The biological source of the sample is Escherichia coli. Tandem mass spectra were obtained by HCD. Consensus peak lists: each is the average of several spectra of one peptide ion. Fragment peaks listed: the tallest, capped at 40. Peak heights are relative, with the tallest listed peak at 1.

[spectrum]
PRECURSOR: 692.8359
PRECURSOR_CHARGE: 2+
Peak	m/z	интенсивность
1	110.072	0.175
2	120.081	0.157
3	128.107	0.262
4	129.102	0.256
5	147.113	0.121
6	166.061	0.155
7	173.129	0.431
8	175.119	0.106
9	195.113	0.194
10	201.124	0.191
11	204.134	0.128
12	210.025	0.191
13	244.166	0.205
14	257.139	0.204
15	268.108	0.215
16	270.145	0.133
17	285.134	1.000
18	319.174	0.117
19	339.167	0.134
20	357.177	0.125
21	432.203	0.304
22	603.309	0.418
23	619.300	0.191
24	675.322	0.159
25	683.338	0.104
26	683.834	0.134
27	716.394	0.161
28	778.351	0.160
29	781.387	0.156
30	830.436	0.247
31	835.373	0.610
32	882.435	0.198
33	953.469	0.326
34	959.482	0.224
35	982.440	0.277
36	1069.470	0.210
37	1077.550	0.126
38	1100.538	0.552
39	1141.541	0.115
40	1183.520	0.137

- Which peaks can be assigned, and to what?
  y1+	147.113
y2+	204.134
y9+	781.387
y10+	882.435
y11+	953.469
y12+	1100.538
y13++	619.300
b2+	285.134
b3+	432.203
y1-H2O+	129.102
a2+	257.139
parent-H2O++	683.834
immonium H	110.072
immonium F	120.081

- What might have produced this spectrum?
    FHFATGGFTGTGGK (confidence 0.99)

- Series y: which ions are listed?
  y1, y2, y9, y10, y11, y12 and y13.

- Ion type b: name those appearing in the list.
  b2 and b3.

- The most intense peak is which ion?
  The peak at m/z 285.134 comes from b2+, that is, the first 2 residues (FH), charge 1+.

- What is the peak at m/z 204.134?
  The peak at m/z 204.134 is assigned to y2+, which represents the last 2 residues (GK), charge 1+.